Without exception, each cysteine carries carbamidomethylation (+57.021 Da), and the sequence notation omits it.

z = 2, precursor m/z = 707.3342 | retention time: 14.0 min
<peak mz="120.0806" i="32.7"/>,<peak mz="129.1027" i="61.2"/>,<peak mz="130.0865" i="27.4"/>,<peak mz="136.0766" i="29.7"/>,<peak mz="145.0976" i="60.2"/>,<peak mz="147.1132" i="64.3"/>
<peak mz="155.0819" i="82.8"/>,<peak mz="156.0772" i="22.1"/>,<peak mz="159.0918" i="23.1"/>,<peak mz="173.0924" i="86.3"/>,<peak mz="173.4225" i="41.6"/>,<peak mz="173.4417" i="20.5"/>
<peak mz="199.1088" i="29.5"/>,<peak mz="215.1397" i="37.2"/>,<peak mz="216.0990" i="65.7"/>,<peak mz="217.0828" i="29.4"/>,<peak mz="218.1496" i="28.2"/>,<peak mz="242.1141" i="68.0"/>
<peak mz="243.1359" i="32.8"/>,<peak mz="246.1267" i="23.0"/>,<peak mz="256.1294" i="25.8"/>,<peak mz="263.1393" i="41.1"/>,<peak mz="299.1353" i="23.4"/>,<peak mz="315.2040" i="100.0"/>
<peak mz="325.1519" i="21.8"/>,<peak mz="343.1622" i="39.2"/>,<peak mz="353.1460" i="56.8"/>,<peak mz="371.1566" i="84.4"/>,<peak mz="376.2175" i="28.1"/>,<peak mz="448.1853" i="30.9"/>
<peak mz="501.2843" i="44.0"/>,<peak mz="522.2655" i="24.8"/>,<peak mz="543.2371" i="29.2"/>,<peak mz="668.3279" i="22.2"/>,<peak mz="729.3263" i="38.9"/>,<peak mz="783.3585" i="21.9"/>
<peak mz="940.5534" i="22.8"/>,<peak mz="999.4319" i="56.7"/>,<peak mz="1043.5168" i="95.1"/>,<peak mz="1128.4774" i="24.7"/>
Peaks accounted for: 147.1132 = y1+, 218.1496 = y2+, 315.2040 = y3+, 501.2843 = y4+, 1043.5168 = y9+, 522.2655 = y9++, 155.0819 = b2+, 242.1141 = b3+, 371.1566 = b4+, 129.1027 = y1-H2O+, 130.0865 = y1-NH3+, 353.1460 = b4-H2O+, 343.1622 = a4+, 217.0828 = internal SE, 729.3263 = internal PSETQW, 159.0918 = immonium W
Possible peptides:
#1 PGSEPSETQWPAK: 90%
Modified residues: none | Elemental formula: C62H92N16O22 | Calculated mass: 1412.6572 Da | Share of listed intensity explained: 51% | Residues the ladder does not order: P1-G2, P5-Q9

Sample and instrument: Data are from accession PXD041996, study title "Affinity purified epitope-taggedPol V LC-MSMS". This sample is of Arabidopsis thaliana origin. Sample conditions: strain: T87 cell line; material: cultured cells; genotype: stably expressing 3xFLAG-10xHis-NRPE1 and GFP; extract: anti-FLAG affinity purified Pol V complex; medium: JPL3 medium. The peptides result from digestion with trypsin. Instrument and fragmentation method: Q Exactive, HCD.